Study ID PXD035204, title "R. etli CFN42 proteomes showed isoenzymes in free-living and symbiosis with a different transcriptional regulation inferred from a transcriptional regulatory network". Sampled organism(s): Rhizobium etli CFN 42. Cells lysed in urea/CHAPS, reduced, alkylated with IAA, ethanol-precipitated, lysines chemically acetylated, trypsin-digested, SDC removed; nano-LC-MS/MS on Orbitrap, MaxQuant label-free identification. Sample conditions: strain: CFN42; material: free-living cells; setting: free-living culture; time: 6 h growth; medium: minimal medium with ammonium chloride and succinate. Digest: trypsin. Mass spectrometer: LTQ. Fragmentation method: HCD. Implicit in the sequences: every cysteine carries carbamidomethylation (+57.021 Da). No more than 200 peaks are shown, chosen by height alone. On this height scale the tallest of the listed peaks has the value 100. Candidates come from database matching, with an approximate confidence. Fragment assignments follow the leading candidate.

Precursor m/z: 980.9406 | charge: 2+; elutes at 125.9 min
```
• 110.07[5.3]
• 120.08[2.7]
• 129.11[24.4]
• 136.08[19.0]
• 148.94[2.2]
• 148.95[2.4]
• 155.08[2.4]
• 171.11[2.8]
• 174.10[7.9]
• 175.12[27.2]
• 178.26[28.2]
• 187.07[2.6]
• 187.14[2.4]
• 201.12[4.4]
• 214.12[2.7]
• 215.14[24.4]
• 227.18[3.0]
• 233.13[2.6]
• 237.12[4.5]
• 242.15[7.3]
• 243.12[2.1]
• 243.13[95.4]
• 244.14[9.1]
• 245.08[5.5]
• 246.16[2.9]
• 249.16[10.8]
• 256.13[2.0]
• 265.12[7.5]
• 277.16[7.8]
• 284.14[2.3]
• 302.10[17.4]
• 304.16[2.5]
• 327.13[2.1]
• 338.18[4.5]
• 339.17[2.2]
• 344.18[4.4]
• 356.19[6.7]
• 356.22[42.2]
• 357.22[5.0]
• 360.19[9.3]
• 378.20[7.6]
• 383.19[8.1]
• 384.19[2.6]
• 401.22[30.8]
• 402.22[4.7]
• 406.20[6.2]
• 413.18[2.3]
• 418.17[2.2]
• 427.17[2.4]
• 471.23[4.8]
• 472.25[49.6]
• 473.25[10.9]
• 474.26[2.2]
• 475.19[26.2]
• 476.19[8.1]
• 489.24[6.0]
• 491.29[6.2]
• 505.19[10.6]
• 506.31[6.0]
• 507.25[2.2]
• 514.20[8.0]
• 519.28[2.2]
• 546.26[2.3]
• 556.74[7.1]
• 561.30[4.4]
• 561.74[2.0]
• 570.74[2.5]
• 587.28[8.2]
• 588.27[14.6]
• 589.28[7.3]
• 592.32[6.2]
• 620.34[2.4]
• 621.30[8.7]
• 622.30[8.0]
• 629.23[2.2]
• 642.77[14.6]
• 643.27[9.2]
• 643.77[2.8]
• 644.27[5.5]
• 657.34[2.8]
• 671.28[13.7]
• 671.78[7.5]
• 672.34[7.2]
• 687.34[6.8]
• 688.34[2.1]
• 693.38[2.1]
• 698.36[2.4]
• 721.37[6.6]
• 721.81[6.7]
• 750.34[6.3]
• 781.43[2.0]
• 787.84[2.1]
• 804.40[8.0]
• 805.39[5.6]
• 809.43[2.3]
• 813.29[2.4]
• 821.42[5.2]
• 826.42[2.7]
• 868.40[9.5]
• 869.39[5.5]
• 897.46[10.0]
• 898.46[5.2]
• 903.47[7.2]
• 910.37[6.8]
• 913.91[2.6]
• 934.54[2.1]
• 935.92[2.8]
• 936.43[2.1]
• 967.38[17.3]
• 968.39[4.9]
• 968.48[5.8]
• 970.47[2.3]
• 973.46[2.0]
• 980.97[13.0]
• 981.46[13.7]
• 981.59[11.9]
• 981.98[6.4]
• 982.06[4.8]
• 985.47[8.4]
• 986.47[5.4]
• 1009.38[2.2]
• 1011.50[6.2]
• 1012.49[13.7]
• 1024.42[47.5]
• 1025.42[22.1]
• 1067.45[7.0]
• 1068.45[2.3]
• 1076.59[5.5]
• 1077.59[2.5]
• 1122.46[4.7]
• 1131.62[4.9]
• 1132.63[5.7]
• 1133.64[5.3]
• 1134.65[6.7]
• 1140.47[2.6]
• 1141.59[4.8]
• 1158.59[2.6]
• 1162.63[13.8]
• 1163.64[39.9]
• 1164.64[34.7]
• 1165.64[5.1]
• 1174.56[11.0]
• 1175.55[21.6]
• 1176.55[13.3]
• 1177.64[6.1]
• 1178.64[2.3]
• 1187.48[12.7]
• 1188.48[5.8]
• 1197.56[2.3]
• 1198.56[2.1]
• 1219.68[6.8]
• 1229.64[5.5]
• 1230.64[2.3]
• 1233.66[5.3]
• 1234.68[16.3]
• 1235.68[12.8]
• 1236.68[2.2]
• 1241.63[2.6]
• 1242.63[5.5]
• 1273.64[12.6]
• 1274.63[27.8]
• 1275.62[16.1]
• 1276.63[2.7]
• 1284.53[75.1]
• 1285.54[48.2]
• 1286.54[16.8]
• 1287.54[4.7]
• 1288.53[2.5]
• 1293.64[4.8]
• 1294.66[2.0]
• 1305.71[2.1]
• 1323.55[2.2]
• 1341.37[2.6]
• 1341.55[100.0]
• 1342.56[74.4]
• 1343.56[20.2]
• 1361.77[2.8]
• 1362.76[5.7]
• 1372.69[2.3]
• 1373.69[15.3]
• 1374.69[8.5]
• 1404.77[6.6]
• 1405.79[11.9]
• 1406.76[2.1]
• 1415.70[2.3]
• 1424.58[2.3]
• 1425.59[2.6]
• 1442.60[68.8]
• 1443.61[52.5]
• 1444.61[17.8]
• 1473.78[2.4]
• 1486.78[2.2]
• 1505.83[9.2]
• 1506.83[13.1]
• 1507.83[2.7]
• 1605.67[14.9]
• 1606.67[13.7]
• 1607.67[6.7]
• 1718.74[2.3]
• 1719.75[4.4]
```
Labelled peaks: 136.08 immonium Y, 155.08 int. GP, 175.12 y1, 187.07 int. DA, 215.14 a2, 237.12 int. YT-CO, 243.13 b2, 244.14 b2 M+1, 249.16 int. LY-CO, 256.13 int. TGP, 265.12 int. YT, 277.16 int. LY, 304.16 y2, 356.22 b3, 357.22 b3 M+1, 360.19 int. LYT-H2O, 378.20 int. LYT, 384.19 y3-NH3, 401.22 y3, 402.22 y3 M+1, 406.20 int. ELY, 472.25 y4, 473.25 y4 M+1, 474.26 y4 M+2, 491.29 a4, 507.25 int. ELYT, 519.28 b4, 587.28 y5, 620.34 b5, 642.77 y11++, 643.27 y11++ M+1, 643.77 y11++ M+2, 671.28 y12++, 671.78 y12++ M+1, 721.81 y13++, 750.34 y6, 910.37 y7, 1024.42 y9, 1025.42 y9 M+1, 1187.48 y10, 1188.48 y10 M+1, 1284.53 y11, 1285.54 y11 M+1, 1286.54 y11 M+2, 1287.54 y11 M+3, 1323.55 y12-H2O, 1341.55 y12, 1342.56 y12 M+1, 1343.56 y12 M+2, 1442.60 y13, 1443.61 y13 M+1, 1444.61 y13 M+2, 1605.67 y14, 1606.67 y14 M+1, 1607.67 y14 M+2, 1718.74 y15, 1719.75 y15 M+1
What it could be:
1. IELYTGPYGGCYDAPER, probability 0.99
Modified residues: only the fixed ones | Calculated mass: 1959.8673 Da | Mass error: -0.3 ppm | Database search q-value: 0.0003 | Protein match: Pyridoxine 5'-phosphate synthase (pdxJ, Q2K6J8) | Residues: 158-174 | Taxon: Rhizobium etli | Residues whose order the peaks leave open: I1-E2